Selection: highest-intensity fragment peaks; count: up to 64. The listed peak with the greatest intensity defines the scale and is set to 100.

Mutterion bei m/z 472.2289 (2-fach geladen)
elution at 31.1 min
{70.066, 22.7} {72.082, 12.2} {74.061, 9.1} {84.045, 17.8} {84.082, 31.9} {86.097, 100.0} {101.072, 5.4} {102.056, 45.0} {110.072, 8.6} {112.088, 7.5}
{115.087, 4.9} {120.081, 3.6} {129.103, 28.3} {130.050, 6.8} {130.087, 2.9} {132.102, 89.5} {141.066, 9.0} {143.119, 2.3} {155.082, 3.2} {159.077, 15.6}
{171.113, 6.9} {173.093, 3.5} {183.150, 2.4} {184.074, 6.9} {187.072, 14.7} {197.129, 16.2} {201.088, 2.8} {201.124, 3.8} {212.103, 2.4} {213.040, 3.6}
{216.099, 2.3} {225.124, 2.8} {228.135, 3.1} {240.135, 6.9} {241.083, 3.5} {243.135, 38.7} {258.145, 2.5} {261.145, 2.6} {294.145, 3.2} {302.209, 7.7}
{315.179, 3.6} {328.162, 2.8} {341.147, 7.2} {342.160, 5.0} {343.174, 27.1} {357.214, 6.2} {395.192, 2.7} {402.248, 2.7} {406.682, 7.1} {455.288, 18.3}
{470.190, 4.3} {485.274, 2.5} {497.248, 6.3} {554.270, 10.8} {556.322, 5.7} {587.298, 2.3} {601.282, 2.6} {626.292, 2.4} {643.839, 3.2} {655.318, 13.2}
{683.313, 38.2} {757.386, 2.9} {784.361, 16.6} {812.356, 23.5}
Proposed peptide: GERPGGEEL
Estimated probability: 0.99
Formula: C38H62N12O16
Monoisotopic mass: 942.4407 Da
Intensity explained: 68%
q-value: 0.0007
Protein match: rRNA methyltransferase 1, mitochondrial (MRM1, Q6IN84)
Species: Homo sapiens
Neutral mass: 942.443 Da
Order taken from the database: G1-E2, P4-G5
What each peak is:
86.097  Imm-L/I
132.102  y1
102.056  Imm-E
243.135  y2-H2O
683.313  b7
343.174  b3
812.356  b8
70.066  Imm-P
84.045  Imm-E-H2O
784.361  a8
159.077  a2
187.072  b2
655.318  a7
554.270  b6
112.088  Imm-R-NH3
341.147  int. PGGE
406.682  b8^2
497.248  b5
342.160  b7^2
470.190  int. PGGEE
315.179  a3
155.082  int. PG
757.386  y7
601.282  y6
261.145  y2
212.103  b4-NH3^2

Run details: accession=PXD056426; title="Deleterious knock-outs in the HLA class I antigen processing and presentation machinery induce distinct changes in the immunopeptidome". Sample organism: Homo sapiens. The sample: strain: HAP1; material: cultured cells; extract: HLA class I immunopeptides (W6/32 immunoprecipitation). Sample preparation did not include digestion with a protease. Instrument = Q Exactive HF; fragmentation = HCD.